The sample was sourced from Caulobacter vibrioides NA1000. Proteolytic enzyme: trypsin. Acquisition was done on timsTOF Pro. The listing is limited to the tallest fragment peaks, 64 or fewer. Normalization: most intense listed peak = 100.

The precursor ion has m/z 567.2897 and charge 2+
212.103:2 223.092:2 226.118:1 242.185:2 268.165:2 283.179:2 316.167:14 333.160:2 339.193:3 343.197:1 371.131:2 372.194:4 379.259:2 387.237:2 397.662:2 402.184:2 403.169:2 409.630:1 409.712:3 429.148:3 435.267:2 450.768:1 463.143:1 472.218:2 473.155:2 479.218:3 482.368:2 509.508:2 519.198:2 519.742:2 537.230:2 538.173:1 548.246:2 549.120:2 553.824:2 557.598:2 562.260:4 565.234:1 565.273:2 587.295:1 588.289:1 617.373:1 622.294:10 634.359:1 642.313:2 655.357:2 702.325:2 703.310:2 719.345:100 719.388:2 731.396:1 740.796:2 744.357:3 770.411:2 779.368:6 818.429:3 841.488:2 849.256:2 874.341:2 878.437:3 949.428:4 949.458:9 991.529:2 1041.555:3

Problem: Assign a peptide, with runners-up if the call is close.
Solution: AIMVPGGFGER (confident)

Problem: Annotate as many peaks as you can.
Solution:
565.273,y5
622.294,y6
719.345,y7
409.712,y8++
949.458,y9
316.167,b3
548.246,y5-NH3
702.325,y7-NH3
212.103,int PGG

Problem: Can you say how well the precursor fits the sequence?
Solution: Referenced to the computed m/z of 567.2922, the error is -4.5 ppm.

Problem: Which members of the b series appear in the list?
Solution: b3.